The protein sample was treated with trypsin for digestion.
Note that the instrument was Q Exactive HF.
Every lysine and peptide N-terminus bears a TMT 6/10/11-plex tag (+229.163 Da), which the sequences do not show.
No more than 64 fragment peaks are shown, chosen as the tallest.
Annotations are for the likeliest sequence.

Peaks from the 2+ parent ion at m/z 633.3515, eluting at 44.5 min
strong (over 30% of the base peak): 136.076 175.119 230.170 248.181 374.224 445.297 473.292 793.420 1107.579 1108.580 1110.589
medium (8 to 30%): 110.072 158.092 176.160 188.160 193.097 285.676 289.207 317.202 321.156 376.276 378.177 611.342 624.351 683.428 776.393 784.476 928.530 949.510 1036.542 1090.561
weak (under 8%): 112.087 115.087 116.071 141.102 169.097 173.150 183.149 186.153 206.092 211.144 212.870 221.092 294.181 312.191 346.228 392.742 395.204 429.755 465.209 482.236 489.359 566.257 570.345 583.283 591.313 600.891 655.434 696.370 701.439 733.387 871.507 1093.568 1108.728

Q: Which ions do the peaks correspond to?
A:
mz,ion
175.12,y1
395.20,y3
482.24,y4
583.28,y5
696.37,y6
793.42,y7
949.51,y9
317.20,b1
374.22,b2
473.29,b3
570.35,b4
683.43,b5
784.48,b6
871.51,b7
928.53,b8
158.09,y1-NH3
321.16,y2-NH3
378.18,y3-NH3
465.21,y4-NH3
566.26,y5-NH3
776.39,y7-NH3
289.21,a1
346.23,a2
445.30,a3
655.43,a5
624.35,p-H2O++
183.15,internal-PL-CO
193.10,internal-GY-CO
211.14,internal-PL
221.09,internal-GY
294.18,internal-PLT-H2O
312.19,internal-PLT
112.09,immonium R-NH3
136.08,immonium Y
230.17,tag ion

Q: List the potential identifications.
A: SGVPLTSGYR (firm)

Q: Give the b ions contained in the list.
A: b1, b2, b3, b4, b5, b6, b7 and b8.

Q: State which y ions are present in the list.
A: y1, y3, y4, y5, y6, y7 and y9.

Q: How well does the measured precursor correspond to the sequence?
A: The calculated m/z equals 633.3562; accordingly, the error equals -7.4 ppm.